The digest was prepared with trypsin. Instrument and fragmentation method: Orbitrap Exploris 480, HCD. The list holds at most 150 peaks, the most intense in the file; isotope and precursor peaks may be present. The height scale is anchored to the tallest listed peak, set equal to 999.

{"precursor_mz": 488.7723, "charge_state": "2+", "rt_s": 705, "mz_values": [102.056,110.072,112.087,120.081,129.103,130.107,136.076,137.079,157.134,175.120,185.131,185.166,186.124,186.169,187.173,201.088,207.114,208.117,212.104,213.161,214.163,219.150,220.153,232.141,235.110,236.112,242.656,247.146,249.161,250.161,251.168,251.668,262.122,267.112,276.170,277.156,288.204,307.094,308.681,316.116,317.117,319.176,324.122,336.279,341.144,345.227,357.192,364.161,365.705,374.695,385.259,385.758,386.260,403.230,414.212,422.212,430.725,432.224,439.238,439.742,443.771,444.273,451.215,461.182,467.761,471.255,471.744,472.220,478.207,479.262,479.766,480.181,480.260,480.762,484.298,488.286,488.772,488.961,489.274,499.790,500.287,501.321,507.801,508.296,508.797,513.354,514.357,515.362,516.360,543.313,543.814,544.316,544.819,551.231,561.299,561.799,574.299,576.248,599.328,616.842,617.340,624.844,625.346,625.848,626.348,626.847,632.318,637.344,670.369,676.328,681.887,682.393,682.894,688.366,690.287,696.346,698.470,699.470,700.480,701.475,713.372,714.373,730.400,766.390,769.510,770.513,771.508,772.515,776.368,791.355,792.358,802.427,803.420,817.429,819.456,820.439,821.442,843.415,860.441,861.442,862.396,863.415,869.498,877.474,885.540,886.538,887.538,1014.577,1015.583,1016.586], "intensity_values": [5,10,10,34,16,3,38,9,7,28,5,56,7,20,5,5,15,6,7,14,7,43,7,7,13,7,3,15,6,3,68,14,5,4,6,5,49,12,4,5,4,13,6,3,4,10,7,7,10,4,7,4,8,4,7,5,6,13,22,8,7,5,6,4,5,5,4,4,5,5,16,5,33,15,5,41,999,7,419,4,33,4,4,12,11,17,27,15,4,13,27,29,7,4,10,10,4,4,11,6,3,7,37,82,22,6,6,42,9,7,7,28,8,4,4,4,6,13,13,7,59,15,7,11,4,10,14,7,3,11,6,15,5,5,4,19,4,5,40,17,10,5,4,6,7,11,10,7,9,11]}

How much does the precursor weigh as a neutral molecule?
The expression (m/z − 1.00728) × 2 evaluates to 975.530 Da.

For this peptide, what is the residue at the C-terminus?
The residue is arginine (R).

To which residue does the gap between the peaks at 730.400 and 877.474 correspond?
A difference of 147.074 is observed; it matches phenylalanine (F), residue mass 147.068.

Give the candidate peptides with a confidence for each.
VFNDRLGR
Match probability: 99%
Alternatives: none

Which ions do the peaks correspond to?
112.087: immonium R-NH3, 120.081: immonium F, 175.120: y1, 219.150: a2, 220.153: a2 13C, 232.141: y2, 242.656: y4-NH3²⁺, 247.146: b2, 251.168: y4²⁺, 251.668: y4²⁺ 13C, 308.681: y5²⁺, 345.227: y3, 357.192: y6-NH3²⁺, 365.705: y6²⁺, 430.725: y7-NH3²⁺, 439.238: y7²⁺, 439.742: y7²⁺ 13C, 479.766: parent-H2O²⁺, 480.260: parent-NH3²⁺, 480.762: parent-NH3²⁺ 13C, 484.298: y4-NH3, 488.772: parent²⁺, 489.274: parent²⁺ 13C, 599.328: y5-NH3, 632.318: b5, 713.372: y6-NH3, 714.373: y6-NH3 13C, 730.400: y6, 802.427: b7, 860.441: y7-NH3, 861.442: y7-NH3 13C, 877.474: y7